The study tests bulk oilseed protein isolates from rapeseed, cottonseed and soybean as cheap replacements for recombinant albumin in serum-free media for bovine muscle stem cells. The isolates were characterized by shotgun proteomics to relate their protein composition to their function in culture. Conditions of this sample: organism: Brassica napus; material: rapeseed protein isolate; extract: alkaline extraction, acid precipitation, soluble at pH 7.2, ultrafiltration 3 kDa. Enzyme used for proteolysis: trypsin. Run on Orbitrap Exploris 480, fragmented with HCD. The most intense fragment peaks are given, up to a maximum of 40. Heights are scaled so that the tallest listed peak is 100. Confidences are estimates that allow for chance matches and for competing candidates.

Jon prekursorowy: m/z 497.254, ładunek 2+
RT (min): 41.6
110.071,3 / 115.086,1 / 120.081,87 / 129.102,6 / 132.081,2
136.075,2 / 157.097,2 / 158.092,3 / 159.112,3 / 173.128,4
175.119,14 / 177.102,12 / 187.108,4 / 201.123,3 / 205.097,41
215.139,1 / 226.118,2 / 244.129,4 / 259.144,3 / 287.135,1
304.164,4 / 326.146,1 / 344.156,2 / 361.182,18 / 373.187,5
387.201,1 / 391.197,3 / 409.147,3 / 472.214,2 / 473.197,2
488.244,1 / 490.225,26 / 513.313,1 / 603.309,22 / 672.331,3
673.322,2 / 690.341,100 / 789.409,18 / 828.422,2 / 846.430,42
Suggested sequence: FGVSIEGER (confidence 99%)
Molecular formula: C43H68N12O15; Monoisotopic mass: 992.4927 Da; Intensity explained: 96%; Cleavages seen: 8 of 8; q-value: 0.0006
Interpreted peaks: 690.341: b7 | 120.081: imm F | 846.430: y8 | 205.097: b2 | 490.225: y4 | 603.309: y5 | 361.182: y3 | 789.409: y7 | 175.119: y1 | 177.102: a2 | 129.102: int(GV-CO) | 373.187: b4-H2O | 304.164: b3 | 187.108: int(VS) | 173.128: int(SI-CO) | 244.129: int(GVS) | 201.123: int(SI) | 672.331: b7-H2O | 159.112: int(VS-CO) | 158.092: y1-NH3 | 391.197: b4 | 344.156: y3-NH3 | 472.214: y4-H2O | 473.197: y4-NH3 | 828.422: y8-H2O | 226.118: int(GVS-H2O) | 157.097: int(GV) | 488.244: prec-H2O^2 | 287.135: y2-NH3